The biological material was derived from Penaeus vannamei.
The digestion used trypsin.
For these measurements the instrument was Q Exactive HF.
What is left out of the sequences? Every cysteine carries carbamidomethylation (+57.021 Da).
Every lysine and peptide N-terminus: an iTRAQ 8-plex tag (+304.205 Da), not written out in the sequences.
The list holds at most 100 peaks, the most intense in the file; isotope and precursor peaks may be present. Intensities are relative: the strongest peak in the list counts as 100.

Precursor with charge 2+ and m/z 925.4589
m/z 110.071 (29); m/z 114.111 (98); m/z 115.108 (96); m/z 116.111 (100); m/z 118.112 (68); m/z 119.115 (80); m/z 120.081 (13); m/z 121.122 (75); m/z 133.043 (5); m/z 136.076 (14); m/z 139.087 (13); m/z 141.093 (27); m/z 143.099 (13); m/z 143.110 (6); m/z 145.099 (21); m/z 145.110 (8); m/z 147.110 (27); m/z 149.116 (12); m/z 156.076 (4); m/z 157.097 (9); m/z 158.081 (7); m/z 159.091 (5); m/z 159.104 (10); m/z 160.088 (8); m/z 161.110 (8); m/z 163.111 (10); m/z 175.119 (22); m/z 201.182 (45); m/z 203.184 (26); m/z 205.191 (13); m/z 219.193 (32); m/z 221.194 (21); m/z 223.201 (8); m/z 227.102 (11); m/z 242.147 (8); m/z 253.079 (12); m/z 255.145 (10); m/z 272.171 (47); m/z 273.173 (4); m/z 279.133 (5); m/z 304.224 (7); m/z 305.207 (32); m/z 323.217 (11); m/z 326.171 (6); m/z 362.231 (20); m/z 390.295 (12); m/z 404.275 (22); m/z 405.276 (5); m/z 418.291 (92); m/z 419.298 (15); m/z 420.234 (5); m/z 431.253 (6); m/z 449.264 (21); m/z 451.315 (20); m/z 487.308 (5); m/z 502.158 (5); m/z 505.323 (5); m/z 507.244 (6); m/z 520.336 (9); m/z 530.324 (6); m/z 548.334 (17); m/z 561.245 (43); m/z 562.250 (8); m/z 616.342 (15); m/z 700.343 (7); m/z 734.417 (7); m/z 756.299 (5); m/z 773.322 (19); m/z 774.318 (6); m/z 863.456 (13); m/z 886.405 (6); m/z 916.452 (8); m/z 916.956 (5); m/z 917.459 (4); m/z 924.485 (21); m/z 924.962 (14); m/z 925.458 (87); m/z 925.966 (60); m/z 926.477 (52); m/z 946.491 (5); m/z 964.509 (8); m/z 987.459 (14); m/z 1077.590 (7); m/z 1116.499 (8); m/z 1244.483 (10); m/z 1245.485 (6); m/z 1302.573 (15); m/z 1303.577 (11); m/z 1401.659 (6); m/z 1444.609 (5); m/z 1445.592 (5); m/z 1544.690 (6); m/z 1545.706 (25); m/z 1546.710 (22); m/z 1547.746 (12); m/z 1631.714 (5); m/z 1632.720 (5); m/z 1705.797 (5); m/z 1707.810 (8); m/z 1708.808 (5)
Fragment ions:
  175.119 y1 +R
  272.171 y2 +P
  561.245 y4 +CE
  773.322 y6 +PD
  886.405 y7 +L
  987.459 y8 +T
  1116.499 y9 +E
  1302.573 y10 +W
  1401.659 y11 +V
  362.231 b1 +G
  449.264 b2 +S
  548.334 b3 +V
  734.417 b4 +W
  863.456 b5 +E
  964.509 b6 +T
  1077.590 b7 +L
  255.145 y2-17
  756.299 y6-17
  431.253 b2-18
  530.324 b3-18
  946.491 b6-18
  520.336 a3
  916.452 parent-18(2+)
  925.458 parent(2+)
  326.171 int LPD
  502.158 int PDCE
  133.043 C(cam) immonium
  159.091 W immonium
  114.111 reporter
  115.108 reporter
  116.111 reporter
  118.112 reporter
  119.115 reporter
  121.122 reporter
  273.173 y2+i
  562.250 y4+i
  774.318 y6+i
  916.956 parent-18(2+)+i
  917.459 parent-18(2+)+2i
  925.966 parent(2+)+i
  1303.577 y10+i
Possible sequences:
1) GSVWETLPDCEPR, 0.99
Calculated mass: 1848.8983 Da; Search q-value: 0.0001; Species: Penaeus vannamei; Observed mass: 1848.903 Da; Peptide ends: one end was not made by the enzyme; Order taken from the database: P8-D9, C10-E11